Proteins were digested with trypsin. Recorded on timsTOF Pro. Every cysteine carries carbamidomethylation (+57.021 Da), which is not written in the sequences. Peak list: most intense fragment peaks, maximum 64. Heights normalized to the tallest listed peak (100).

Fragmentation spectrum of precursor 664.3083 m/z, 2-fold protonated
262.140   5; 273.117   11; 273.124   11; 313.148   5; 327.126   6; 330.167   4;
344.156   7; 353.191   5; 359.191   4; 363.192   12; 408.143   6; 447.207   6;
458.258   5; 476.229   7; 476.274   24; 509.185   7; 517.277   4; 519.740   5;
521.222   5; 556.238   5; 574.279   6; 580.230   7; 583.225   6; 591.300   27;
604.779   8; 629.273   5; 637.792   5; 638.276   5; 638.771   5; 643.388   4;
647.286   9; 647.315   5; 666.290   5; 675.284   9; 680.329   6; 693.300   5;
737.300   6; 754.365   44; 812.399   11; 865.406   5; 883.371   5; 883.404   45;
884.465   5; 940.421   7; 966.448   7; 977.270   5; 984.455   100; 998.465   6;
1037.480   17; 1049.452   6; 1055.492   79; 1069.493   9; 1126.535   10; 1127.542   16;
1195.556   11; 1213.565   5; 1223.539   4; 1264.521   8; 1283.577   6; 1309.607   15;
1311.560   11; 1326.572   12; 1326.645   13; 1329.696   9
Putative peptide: NSAATEYDLTDK - 99%
Theoretical neutral mass: 1326.5939 Da
Share of listed intensity explained: 63%
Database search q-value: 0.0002
Precursor neutral mass: 1326.602 Da
Ions assigned:
262.140 → y2
273.117 → b3
327.126 → b4-17
330.167 → int. DLT
344.156 → b4
363.192 → y3
408.143 → int. EYD
458.258 → y4-18
476.274 → y4
519.740 → y9-17^2
521.222 → int. EYDL
556.238 → b6-18
574.279 → y5-17
591.300 → y5
737.300 → b7
754.365 → y6
865.406 → y7-18
883.404 → y7
966.448 → y8-18
984.455 → y8
1037.480 → y9-18
1049.452 → b10-17
1055.492 → y9
1126.535 → y10
1195.556 → y11-18
1213.565 → y11